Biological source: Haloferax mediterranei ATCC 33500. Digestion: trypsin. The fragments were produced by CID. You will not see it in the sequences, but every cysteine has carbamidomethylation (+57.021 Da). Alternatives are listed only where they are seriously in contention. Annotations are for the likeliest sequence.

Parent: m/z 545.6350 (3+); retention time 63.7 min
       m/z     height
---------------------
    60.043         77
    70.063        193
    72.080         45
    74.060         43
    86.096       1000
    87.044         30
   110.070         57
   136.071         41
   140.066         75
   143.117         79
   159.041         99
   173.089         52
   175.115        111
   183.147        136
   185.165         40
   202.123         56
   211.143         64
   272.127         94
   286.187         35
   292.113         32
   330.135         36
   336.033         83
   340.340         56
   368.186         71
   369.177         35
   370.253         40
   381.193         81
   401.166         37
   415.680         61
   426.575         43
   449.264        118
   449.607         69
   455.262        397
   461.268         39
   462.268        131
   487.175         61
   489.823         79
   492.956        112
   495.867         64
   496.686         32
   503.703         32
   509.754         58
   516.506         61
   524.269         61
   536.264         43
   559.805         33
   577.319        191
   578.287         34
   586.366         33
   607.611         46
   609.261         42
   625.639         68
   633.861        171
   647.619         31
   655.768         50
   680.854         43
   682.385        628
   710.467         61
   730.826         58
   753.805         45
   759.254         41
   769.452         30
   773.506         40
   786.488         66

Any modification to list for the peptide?
Yes, namely carbamylation on the N-terminus.

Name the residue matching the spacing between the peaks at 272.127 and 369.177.
Gap 97.050: proline (P), residue mass 97.053.

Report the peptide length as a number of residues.
13 residues.

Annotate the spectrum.
y6 786.488
y7++ 462.268
y9++ 577.319
y10++ 633.861
y11++ 682.385
y11+++ 455.262
y12+++ 492.956
b1 159.041
b2 272.127
b3 369.177
y2-NH3 286.187
y6-NH3 769.452
int(IP) 211.143
immonium P 70.063
immonium T 74.060
immonium L/I 86.096
immonium H 110.070

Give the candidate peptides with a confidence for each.
[+43.0058]-DIPLTEHIQELKR (high, 85%)